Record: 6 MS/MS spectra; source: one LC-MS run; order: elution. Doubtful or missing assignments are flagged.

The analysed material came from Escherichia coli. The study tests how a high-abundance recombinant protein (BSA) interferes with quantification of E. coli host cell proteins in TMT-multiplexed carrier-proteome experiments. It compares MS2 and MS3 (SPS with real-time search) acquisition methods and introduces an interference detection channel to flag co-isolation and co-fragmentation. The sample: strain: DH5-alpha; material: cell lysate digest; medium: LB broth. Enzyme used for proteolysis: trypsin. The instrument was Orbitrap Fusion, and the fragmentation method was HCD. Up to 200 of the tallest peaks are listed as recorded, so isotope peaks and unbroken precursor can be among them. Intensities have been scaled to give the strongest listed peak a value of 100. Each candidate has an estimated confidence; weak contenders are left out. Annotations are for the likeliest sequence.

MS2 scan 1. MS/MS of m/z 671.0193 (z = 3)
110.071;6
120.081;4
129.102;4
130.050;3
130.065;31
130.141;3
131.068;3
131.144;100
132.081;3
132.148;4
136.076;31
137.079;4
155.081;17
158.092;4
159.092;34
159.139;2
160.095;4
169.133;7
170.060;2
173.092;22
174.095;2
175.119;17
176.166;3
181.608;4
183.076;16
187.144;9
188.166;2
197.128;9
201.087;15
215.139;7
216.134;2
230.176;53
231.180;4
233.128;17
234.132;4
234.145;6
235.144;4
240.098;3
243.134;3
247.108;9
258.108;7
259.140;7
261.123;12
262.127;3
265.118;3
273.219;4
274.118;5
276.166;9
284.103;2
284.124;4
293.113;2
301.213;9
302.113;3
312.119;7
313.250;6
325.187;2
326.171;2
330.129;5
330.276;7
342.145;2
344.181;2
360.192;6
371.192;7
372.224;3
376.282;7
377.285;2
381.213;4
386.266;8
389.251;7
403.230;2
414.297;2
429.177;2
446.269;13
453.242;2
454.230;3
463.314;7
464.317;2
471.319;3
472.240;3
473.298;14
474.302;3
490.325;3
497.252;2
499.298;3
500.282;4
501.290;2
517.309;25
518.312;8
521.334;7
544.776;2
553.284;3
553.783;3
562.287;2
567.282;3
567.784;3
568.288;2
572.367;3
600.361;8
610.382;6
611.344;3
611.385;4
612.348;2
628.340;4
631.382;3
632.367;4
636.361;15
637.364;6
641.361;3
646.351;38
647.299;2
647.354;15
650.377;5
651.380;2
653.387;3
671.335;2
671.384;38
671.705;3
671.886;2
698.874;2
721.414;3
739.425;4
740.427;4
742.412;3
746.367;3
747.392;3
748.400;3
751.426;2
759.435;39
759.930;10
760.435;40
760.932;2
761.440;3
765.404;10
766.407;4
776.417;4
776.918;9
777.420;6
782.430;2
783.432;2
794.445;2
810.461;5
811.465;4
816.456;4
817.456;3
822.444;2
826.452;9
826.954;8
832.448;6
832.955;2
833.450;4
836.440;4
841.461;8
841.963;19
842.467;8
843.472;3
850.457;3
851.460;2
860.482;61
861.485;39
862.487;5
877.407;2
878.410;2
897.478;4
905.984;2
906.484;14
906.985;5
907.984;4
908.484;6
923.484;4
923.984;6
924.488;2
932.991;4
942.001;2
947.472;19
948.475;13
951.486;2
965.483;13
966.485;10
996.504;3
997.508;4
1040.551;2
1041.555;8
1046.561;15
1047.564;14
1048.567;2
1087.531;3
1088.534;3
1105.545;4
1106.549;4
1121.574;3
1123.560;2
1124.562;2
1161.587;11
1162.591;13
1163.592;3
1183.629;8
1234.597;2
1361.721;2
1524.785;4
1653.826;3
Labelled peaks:
- 131.144: reporter ion
- 860.482: y7
- 861.485: y7 13C
- 759.435: y6
- 646.351: y5
- 159.092: W immonium
- 136.076: Y immonium
- 517.309: y4
- 173.092: a2
- 947.472: b6-18
- 175.119: y1
- 183.076: b2-18
- 647.354: y5 13C
- 201.087: b2
- 1046.561: y8
- 1047.564: y8 13C
- 1162.591: y9 13C
- 948.475: b6-18 13C
- 965.483: b6
- 1161.587: y9
- 966.485: b6 13C
- 187.144: int. TI-28
- 276.166: y2
- 197.128: int. TI-18
- 841.461: y11^2
- 518.312: y4 13C
- 312.119: b3-18
- 371.192: int. IEQ
- 259.140: y2-17
- 389.251: y3
- 258.108: int. EQ
- 215.139: int. TI
- 274.118: int. DW-28
- 862.487: y7 13C2
- 330.129: b3
- 132.148: reporter ion 13C
- 932.991: y13-17^2
- 500.282: y4-17
- 628.340: y5-18
- 160.095: W immonium 13C
- 137.079: Y immonium 13C
- 158.092: y1-17
- 372.224: y3-17
- 265.118: int. EY-28
- 472.240: int. TIEQ
- 302.113: int. DW
- 240.098: int. EQ-18
- 243.134: int. IE
- 567.784: b7-18^2 13C
- 850.457: b5
- 567.282: b7-18^2
- 130.141: reporter ion
- 499.298: y4-18
- 742.412: y6-17
- 1163.592: y9 13C2
- 905.984: y12^2
- 293.113: int. EY
- 344.181: int. TIE
- 326.171: int. TIE-18
- 1048.567: y8 13C2
- 1234.597: b8-18
- 501.290: y4-17 13C
- 174.095: a2 13C
- 851.460: b5 13C
- 568.288: b7-18^2 13C2
Leading candidate: EAEYK[+229.1629]DWTIEQITR 99%
Modifications: a TMT 6/10/11-plex tag on K5
Share of listed intensity explained: 49%
Bond coverage: 11 of 13
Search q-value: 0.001
Protein: Tryptophanase (tnaA, Q8XB34)
Protein positions: 242-255
Organism: Escherichia coli

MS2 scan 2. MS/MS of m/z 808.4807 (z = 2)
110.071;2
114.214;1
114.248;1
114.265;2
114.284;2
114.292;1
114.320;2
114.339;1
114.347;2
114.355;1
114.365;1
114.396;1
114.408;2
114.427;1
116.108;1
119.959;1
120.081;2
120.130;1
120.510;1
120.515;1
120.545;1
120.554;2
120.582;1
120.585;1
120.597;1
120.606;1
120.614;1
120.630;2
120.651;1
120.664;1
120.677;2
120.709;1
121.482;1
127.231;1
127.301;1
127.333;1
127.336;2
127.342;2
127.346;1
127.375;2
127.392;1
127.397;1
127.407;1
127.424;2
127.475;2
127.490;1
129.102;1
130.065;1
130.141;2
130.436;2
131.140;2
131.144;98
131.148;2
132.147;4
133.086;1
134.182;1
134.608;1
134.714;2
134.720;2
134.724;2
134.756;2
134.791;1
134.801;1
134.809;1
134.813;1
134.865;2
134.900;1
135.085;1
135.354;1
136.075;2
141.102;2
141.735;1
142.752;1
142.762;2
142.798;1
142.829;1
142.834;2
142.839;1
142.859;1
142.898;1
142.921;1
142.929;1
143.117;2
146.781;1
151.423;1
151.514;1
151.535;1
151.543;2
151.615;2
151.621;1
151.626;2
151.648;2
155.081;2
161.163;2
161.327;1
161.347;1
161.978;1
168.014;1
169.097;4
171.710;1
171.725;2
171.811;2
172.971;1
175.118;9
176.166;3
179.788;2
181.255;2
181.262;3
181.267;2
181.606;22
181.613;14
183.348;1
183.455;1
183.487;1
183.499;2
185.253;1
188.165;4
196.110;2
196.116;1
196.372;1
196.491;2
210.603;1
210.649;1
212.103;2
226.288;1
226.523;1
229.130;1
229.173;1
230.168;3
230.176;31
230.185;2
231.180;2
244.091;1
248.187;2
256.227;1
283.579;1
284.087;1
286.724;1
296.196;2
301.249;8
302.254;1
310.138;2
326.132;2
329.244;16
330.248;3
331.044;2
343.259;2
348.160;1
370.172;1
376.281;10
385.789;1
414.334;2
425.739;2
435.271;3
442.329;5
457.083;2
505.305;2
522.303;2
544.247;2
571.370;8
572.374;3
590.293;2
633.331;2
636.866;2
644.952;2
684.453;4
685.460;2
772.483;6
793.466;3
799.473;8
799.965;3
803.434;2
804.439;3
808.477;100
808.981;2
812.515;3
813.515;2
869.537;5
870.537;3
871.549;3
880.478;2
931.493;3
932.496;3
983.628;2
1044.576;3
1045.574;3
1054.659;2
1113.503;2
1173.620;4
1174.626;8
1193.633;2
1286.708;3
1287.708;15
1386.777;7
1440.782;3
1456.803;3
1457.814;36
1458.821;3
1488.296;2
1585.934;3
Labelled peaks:
- 131.144: reporter ion
- 329.244: b1
- 1287.708: y13 13C
- 175.118: y1
- 799.473: prec-17^2
- 301.249: a1
- 1174.626: y12 13C
- 571.370: b3
- 869.537: b6
- 442.329: b2
- 132.147: reporter ion 13C
- 684.453: b4
- 1173.620: y12
- 932.496: y10 13C
- 870.537: b6 13C
- 1286.708: y13
- 1045.574: y11 13C
- 804.439: y9 13C
- 931.493: y10
- 572.374: b3 13C
- 812.515: b5
- 330.248: b1 13C
- 1044.576: y11
- 131.140: reporter ion
- 803.434: y9
- 633.331: y7
- 130.141: reporter ion
- 414.334: a2
- 685.460: b4 13C
- 813.515: b5 13C
- 131.148: reporter ion
- 229.130: y2-17
- 302.254: a1 13C
Leading candidate: [+229.1629]-VIELQGIAGTSAAR with an M+1 precursor 99%
Modifications: a TMT 6/10/11-plex tag on the N-terminus
Share of listed intensity explained: 33%
Bond coverage: 8 of 13
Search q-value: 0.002
Protein: Ribose import binding protein RbsB (rbsB, P02925)
Protein positions: 151-164
Organism: Escherichia coli

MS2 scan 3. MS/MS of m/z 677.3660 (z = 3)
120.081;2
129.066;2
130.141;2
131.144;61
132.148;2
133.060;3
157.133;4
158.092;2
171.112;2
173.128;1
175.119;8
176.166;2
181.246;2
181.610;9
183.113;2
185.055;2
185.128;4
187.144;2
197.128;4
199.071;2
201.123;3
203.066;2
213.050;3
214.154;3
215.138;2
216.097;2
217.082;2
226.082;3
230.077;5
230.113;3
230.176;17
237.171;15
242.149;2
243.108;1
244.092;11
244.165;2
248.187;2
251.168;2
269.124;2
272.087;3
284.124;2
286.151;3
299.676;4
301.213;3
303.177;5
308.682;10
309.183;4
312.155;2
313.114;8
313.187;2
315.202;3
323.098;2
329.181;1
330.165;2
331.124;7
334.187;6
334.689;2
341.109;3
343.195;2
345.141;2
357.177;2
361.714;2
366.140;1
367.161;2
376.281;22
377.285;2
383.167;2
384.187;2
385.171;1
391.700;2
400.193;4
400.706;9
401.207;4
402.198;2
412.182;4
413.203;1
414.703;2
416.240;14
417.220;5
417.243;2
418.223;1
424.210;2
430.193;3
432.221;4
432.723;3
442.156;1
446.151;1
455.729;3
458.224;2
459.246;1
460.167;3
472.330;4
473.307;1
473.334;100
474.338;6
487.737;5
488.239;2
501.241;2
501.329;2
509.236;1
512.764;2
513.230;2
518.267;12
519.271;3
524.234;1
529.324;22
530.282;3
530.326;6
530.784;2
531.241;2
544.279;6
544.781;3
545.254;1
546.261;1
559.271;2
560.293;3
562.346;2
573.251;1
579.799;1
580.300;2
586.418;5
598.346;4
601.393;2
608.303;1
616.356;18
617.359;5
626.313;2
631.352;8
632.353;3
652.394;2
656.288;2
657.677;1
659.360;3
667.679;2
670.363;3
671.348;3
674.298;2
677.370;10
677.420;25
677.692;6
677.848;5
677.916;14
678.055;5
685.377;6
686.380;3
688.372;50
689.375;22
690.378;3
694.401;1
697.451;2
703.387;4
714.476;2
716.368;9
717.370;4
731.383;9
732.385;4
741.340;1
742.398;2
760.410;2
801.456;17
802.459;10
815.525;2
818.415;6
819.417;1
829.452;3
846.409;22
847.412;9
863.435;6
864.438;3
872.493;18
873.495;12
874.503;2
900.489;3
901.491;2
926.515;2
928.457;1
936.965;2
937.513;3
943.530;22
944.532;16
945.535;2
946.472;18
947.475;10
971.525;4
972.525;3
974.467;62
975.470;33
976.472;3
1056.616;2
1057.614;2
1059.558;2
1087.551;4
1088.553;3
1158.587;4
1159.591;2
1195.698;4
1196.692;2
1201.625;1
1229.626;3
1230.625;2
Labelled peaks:
- 974.467: b7
- 131.144: reporter ion
- 688.372: y6
- 975.470: b7 13C
- 846.409: b6
- 529.324: b3
- 943.530: y9
- 689.375: y6 13C
- 616.356: b4
- 872.493: y8
- 946.472: a7
- 801.456: y7
- 944.532: y9 13C
- 416.240: b2
- 518.267: y4
- 873.495: y8 13C
- 244.092: int. DQ
- 947.475: a7 13C
- 802.459: y7 13C
- 731.383: b5
- 847.412: b6 13C
- 631.352: y5
- 175.119: y1
- 818.415: a6
- 530.326: b3 13C
- 417.220: y3
- 303.177: y2
- 617.359: b4 13C
- 598.346: b4-18
- 732.385: b5 13C
- 197.128: int. IT-18
- 1087.551: b8
- 1158.587: b9
- 703.387: a5
- 400.193: y3-17
- 157.133: int. IA-28
- 185.128: int. IA
- 286.151: y2-17
- 670.363: y6-18
- 976.472: b7 13C2
- 632.353: y5 13C
- 1229.626: b10
- 1088.553: b8 13C
- 201.123: int. IS
- 519.271: y4 13C
- 671.348: prec-18^3
- 301.213: b1
- 690.378: y6 13C2
- 214.154: int. QI-28
- 1159.591: b9 13C
- 185.055: int. SS[+27.9949]-18
- 187.144: int. IT-28
- 216.097: int. TN
- 158.092: y1-17
- 183.113: int. IS-18
- 501.329: a3
- 945.535: y9 13C2
- 501.241: y4-17
- 130.141: reporter ion
- 242.149: int. QI
- 215.138: int. IT
- 1230.625: b10 13C
- 203.066: int. SS[+27.9949]
- 874.503: y8 13C2
- 132.148: reporter ion 13C
- 926.515: y9-17
- 1057.614: y10 13C
- 171.112: int. IG
- 313.187: int. QIA
- 1056.616: y10
- 1059.558: a8
- 357.177: int. DQI
- 417.243: b2 13C
- 329.181: int. ITN
- 418.223: y3 13C
- 243.108: int. NQ
- 819.417: a6 13C
- 173.128: int. IS-28
- 446.151: int. SS[+27.9949]DQ
- 1201.625: a10
Leading candidate: [+229.1629]-ADISS[+27.9949]DQIAAIGITNQR 75%

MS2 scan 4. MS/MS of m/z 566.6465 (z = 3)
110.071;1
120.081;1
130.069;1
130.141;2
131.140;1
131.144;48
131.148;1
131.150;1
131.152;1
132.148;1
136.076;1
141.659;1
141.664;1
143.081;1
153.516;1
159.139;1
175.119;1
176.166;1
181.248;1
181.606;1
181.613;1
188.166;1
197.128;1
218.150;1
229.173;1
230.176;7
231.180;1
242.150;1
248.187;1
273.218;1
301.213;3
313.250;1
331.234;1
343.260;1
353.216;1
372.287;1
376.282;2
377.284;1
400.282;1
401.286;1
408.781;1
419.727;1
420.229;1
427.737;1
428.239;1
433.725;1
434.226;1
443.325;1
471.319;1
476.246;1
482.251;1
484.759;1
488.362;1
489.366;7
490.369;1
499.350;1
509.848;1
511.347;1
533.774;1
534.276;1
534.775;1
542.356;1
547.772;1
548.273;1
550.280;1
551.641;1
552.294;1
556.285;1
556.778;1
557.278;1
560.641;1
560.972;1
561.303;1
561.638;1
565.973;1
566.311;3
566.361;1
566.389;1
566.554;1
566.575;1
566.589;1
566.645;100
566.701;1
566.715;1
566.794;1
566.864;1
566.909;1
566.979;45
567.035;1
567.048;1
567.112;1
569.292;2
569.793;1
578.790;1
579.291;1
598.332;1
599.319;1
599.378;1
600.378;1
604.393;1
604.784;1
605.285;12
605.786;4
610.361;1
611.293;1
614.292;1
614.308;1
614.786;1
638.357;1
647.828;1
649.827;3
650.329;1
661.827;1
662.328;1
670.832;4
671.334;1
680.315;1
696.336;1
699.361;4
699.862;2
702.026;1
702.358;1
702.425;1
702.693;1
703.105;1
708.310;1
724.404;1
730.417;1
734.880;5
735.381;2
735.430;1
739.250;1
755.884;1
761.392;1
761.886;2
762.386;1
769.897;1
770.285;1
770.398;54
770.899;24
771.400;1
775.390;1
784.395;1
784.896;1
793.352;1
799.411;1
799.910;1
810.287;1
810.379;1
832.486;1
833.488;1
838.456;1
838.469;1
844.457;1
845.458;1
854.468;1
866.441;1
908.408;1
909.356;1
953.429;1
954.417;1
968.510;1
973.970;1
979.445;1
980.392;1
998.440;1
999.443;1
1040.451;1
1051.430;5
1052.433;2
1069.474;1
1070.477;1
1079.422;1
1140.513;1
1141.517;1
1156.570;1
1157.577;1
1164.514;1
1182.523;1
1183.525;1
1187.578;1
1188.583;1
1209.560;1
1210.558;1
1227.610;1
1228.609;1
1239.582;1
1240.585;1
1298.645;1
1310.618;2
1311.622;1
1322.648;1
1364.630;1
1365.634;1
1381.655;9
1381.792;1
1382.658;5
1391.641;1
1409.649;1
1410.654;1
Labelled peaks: no ion series assigned
Leading candidate: no confident match

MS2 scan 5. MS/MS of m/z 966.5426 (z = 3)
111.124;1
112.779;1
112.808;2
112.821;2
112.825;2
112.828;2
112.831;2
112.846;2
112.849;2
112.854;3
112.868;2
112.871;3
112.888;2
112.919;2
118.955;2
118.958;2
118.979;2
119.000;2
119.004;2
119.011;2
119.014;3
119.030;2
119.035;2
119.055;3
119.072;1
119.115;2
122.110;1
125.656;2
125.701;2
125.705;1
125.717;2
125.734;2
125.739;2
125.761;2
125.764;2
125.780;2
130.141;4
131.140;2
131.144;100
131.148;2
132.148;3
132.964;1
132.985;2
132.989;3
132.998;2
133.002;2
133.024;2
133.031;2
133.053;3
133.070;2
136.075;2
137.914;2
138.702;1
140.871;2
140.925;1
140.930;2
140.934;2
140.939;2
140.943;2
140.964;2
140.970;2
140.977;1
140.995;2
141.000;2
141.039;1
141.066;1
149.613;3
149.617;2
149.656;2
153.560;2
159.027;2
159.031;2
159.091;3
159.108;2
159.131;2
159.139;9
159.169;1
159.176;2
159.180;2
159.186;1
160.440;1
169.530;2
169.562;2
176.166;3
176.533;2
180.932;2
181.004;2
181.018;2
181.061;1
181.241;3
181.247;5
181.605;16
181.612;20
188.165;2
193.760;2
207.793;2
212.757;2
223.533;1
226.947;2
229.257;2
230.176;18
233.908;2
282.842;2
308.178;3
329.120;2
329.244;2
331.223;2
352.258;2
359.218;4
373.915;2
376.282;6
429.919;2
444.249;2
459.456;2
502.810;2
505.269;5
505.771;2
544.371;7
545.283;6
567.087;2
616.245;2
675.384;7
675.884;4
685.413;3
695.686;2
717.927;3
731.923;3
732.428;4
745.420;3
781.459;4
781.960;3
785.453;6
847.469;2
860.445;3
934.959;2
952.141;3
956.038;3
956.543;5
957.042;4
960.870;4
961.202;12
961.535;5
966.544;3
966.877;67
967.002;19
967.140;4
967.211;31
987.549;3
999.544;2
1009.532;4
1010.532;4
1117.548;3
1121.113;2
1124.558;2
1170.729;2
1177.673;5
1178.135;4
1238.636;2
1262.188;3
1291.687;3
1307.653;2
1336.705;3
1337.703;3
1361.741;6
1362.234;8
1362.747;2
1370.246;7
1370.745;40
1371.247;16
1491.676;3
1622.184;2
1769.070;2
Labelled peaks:
- 131.144: reporter ion
- 961.202: prec-17^3 13C
- 544.371: y3
- 675.384: b8^2
- 376.282: y1
- 545.283: b3
- 956.543: b13^2 13C
- 961.535: prec-17^3 13C2
- 675.884: b8^2 13C
- 960.870: prec-17^3
- 957.042: b13^2 13C2
- 732.428: b9^2 13C
- 359.218: b1
- 130.141: reporter ion
- 781.459: b10^2
- 966.544: prec^3
- 731.923: b9^2
- 132.148: reporter ion 13C
- 781.960: b10^2 13C
- 1337.703: y10 13C
- 1336.705: y10
- 956.038: b13^2
- 987.549: y7
- 1124.558: y8
- 131.140: reporter ion
- 999.544: b14^2
- 331.223: a1
- 131.148: reporter ion
- 136.075: Y immonium
Leading candidate: [+229.1629]-EADK[+229.1629]LGYNLVVLDSQNNPAK[+229.1629] plus a sodium ion in place of a proton (+21.982 Da), site not determined 40%

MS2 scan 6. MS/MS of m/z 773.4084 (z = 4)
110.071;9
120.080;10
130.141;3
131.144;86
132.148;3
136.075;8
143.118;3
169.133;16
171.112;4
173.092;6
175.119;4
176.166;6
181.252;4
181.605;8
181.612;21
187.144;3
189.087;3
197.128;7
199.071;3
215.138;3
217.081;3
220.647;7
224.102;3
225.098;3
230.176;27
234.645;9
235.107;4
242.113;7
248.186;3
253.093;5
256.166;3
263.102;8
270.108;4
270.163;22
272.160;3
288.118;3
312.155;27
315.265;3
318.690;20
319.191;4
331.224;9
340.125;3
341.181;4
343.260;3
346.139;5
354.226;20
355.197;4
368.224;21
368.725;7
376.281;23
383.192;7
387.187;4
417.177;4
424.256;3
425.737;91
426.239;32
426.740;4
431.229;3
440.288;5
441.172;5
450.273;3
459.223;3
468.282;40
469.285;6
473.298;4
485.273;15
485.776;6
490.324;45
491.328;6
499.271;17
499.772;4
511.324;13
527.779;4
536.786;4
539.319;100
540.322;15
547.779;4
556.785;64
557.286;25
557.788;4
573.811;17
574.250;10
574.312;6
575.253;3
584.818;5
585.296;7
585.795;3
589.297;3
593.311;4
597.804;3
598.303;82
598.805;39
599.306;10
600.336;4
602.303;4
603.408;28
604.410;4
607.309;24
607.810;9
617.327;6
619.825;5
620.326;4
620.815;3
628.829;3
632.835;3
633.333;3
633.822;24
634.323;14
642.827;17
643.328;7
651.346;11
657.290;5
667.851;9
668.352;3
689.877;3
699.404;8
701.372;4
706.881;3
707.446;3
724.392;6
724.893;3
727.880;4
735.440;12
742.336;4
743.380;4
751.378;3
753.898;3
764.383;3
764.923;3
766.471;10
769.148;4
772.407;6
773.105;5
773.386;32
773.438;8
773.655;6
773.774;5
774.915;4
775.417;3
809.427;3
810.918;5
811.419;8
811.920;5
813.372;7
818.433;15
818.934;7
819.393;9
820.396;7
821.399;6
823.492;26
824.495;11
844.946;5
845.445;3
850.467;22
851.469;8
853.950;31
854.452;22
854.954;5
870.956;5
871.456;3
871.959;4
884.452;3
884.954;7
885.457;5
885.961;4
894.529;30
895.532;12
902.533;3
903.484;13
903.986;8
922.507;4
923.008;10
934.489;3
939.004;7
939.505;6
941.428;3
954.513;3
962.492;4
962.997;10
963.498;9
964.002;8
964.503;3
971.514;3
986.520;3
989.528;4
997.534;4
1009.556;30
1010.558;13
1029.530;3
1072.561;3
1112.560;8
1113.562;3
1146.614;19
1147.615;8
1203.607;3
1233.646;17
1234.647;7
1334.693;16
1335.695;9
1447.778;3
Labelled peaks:
- 539.319: b3
- 425.737: b6^2
- 131.144: reporter ion
- 598.303: b9-18^2
- 556.785: b8^2
- 490.324: y2
- 468.282: b2
- 598.805: b9-18^2 13C
- 426.239: b6^2 13C
- 853.950: y14^2
- 894.529: y6
- 1009.556: y7
- 603.408: y3
- 312.155: int. PVD
- 823.492: y5
- 557.286: b8^2 13C
- 607.309: b9^2
- 633.822: b10-18^2
- 376.281: y1
- 854.452: y14^2 13C
- 850.467: b6
- 270.163: b3^2
- 368.224: b5^2
- 318.690: b4^2
- 1146.614: y8
- 573.811: y8^2
- 499.271: b7^2
- 642.827: b10^2
- 1233.646: y9
- 1334.693: y10
- 169.133: int. PV-28
- 540.322: b3 13C
- 818.433: y13^2
- 634.323: b10-18^2 13C
- 903.484: y15^2
- 1010.558: y7 13C
- 511.324: a3
- 895.532: y6 13C
- 735.440: b5
- 824.495: y5 13C
- 120.080: F immonium
- 599.306: b9-18^2 13C2
- 574.250: int. PVDFD
- 766.471: y4
- 607.810: b9^2 13C
- 1335.695: y10 13C
- 110.071: H immonium
- 234.645: b2^2
- 331.224: b1
- 667.851: y10^2
- 1147.615: y8 13C
- 851.469: b6 13C
- 263.102: int. DF
- 1112.560: b8
- 136.075: Y immonium
- 903.986: y15^2 13C
- 383.192: int. APVD
- 643.328: b10^2 13C
- 197.128: int. PV
- 818.934: y13^2 13C
- 368.725: b5^2 13C
- 1234.647: y9 13C
- 939.004: y16^2
- 469.285: b2 13C
- 939.505: y16^2 13C
- 491.328: y2 13C
- 617.327: y9^2
- 574.312: y8^2 13C
- 724.392: y11^2
- 173.092: int. TA
- 440.288: a2
- 253.093: int. HD
- 441.172: int. TSHD
- 854.954: y14^2 13C2
- 844.946: y14-18^2
- 426.740: b6^2 13C2
- 499.772: b7^2 13C
- 171.112: int. AV
- 557.788: b8^2 13C2
- 319.191: b4^2 13C
- 547.779: b8-18^2
- 604.410: y3 13C
- 473.298: y2-17
- 270.108: int. DTA-18
- 989.528: y17^2
- 235.107: int. DF-28
- 997.534: b7
- 387.187: int. DTAV
- 727.880: b12^2
- 1113.562: b8 13C
- 225.098: int. SH
- 340.125: int. SHD
- 809.427: y13-18^2
- 215.138: int. TI
- 199.071: int. DT-18
- 668.352: y10^2 13C
- 724.893: y11^2 13C
- 187.144: int. TI-28
- 132.148: reporter ion 13C
- 288.118: int. DTA
- 272.160: int. TAV
- 450.273: b2-18
- 575.253: int. PVDFD 13C
- 1447.778: y11
- 845.445: y14-18^2 13C
- 143.118: int. AV-28
- 217.081: int. DT
- 459.223: int. PVDF
- 130.141: reporter ion
- 707.446: a5
- 189.087: int. ST
Leading candidate: [+229.1629]-THAPVDFDTAVASTITSHDAGYINK[+229.1629] with an M+1 precursor 99%
Modifications: a TMT 6/10/11-plex tag on the N-terminus and a TMT 6/10/11-plex tag on K25
Share of listed intensity explained: 76%
Bond coverage: 23 of 24
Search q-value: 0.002
Protein: Formate acetyltransferase 1 (pflB, P09373)
Protein positions: 68-92
Organism: Escherichia coli